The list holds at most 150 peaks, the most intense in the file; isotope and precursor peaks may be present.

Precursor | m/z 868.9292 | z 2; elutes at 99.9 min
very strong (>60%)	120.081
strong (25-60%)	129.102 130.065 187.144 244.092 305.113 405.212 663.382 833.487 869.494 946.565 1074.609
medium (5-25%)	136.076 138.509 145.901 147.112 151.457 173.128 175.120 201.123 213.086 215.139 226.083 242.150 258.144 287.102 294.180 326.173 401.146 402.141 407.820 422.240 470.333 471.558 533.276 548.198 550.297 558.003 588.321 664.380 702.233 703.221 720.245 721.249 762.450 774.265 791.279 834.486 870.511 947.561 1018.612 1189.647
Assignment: [Formyl]-EFNEDGALAVLQQFK, probability 0.85
Formula: C78H117N19O26 | Monoisotopic mass: 1735.8417 Da | Explained intensity: 65% | Backbone bonds with an ion: 11 of 14 | Protein: Heterogeneous nuclear ribonucleoprotein Q (SYNCRIP, O60506) | Taxon: Homo sapiens | Order taken from the database: E1-F2, N3-E4, D5-G6
Assigned peaks:
| m/z | ion |
|---|---|
| 120.08 | Imm-F |
| 129.10 | y1-H2O |
| 147.11 | y1 |
| 226.08 | internal NE-H2O |
| 242.15 | internal LQ |
| 244.09 | internal NE |
| 287.10 | b2-H2O |
| 294.18 | y2 |
| 305.11 | b2 |
| 401.15 | b3-H2O |
| 405.21 | y3-NH3 |
| 422.24 | y3 |
| 533.28 | y4-NH3 |
| 548.20 | b4 |
| 550.30 | y4 |
| 663.38 | y5 |
| 664.38 | y5+i |
| 702.23 | b6-H2O |
| 703.22 | b6-NH3 |
| 720.25 | b6 |
| 762.45 | y6 |
| 774.27 | b7-NH3 |
| 791.28 | b7 |
| 833.49 | y7 |
| 834.49 | y7+i |
| 946.57 | y8 |
| 947.56 | y8+i |
| 1189.65 | y11 |

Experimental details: The biological source of the sample is Homo sapiens. The sample: strain: VCaP; material: prostate cancer cell line. Protease used: trypsin. Spectra were acquired by HCD fragmentation; the instrument was Q Exactive Plus.